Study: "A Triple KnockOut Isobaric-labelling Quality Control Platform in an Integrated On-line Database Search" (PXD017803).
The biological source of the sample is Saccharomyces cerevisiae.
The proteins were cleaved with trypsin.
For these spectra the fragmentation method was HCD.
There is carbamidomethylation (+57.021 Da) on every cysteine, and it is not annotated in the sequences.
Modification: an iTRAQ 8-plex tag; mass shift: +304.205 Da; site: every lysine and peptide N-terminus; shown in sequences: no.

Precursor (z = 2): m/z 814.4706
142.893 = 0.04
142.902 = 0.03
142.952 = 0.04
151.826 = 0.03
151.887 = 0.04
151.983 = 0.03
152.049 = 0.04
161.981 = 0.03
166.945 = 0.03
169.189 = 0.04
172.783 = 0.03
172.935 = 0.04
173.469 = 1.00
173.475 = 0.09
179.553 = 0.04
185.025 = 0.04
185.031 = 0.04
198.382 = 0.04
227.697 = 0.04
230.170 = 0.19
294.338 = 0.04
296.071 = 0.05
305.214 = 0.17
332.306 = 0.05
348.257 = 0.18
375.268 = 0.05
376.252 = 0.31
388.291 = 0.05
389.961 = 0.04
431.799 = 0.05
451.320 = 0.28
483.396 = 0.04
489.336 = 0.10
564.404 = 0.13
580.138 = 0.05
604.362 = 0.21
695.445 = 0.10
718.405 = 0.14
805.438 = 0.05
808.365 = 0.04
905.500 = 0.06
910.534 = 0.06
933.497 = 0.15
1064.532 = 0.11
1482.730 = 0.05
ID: ALDNSQMIK (99%)
Mods: only the fixed ones | Formula: C56[13C]14H122N18[15N]2O21S | Matched intensity: 46% | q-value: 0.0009 | Protein match: RNA polymerase-associated protein RTF1 (RTF1, P53064) | Location: 344-352 | Protein's organism: Saccharomyces cerevisiae | Precursor neutral mass: 1626.927 Da | Stretches of unproven order: none
Peak labels: cleaved tag 305.214; a1 348.257; b1 376.252; y1 451.320; b2 489.336; y2 564.404; b3 604.362; y3 695.445; b4 718.405; b5 805.438; a6 905.500; y5 910.534; b6 933.497; b7 1064.532